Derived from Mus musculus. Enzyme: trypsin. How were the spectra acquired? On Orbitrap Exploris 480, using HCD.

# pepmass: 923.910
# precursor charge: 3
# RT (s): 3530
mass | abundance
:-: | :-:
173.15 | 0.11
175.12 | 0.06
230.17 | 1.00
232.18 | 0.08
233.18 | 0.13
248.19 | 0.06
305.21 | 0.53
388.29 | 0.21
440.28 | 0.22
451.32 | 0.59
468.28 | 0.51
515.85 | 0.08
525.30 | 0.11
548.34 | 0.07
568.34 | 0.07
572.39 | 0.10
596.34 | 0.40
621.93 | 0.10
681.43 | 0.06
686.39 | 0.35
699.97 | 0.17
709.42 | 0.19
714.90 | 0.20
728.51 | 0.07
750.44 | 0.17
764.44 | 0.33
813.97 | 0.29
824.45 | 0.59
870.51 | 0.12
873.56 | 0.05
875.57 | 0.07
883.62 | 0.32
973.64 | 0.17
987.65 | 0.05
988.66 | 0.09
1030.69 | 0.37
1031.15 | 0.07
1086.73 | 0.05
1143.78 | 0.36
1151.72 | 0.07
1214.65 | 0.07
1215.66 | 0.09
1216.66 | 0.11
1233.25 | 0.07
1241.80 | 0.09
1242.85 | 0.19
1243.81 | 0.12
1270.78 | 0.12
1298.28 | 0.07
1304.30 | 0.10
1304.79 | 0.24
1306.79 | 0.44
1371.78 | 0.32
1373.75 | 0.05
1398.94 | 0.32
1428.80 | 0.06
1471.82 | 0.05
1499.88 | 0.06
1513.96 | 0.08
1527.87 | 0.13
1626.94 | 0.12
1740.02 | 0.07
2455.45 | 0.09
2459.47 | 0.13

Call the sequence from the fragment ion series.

Since the precursor at m/z 923.910 has charge 3+, its neutral mass is 2768.708 Da.

For the y series, read from the C-terminus and start from water plus a proton (19.018):
y1 451.32: +432.30 = K(+304.21)
y2 883.62: +432.30 = K(+304.21)
y3 1030.69: +147.07 = F
y4 1143.78: +113.09 = L/I
y5 1242.85: +99.07 = V
y ion 1398.94: +156.09 = possibly R, or G + V
y ion 1513.96: +115.02 = D
MH+ minus the last y ion: 1255.76 = a gap that this step does not resolve

b series, read from the N-terminus, starting from a proton (1.007):
b1 468.28: +467.27 = Y with the terminal +304.21
b2 596.34: +128.06 = Q
b3 709.42: +113.08 = L/I
b4 824.45: +115.03 = D
b6 1371.78: +547.33 = possibly D + K(+304.21)
b7 1428.80: +57.02 = G
b8 1527.87: +99.07 = V
b9 1626.94: +99.07 = V
b10 1740.02: +113.08 = L/I
MH+ minus water minus the last b ion: 1011.68 = a gap that this step does not resolve

b 824.45 plus y 1513.96 differs from the neutral mass plus two protons by 432.31 = K(+304.21)

Assigned peptide (tmtpro)-YQLDK(tmtpro)DGVVLFK(tmtpro)K(tmtpro), theoretical mass 2768.695 Da. The masses do not tell L from I, so that choice is not read from the ladders.

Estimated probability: 99%
Annotated peaks: b4 824.45; y1 451.32; cleaved tag 305.21; b1 468.28; b2 596.34; y3 1030.69; y4 1143.78; b6^2+ 686.39; b8^2+ 764.44; y7 1398.94; b6 1371.78; y2 883.62; b9^2+ 813.97; a1 440.28; b7^2+ 714.90; y5 1242.85; b3 709.42; y7^2+ 699.97; y9^2+ 973.64; b8 1527.87; b10^2+ 870.51; b9 1626.94; y4^2+ 572.39; y5^2+ 621.93; y3^2+ 515.85; y8 1513.96; b10 1740.02; DK(tmtpro) internal 548.34; y12^2+ 1151.72; y10^2+ 1031.15; a2 568.34; a8 1499.88; b7 1428.80; a3 681.43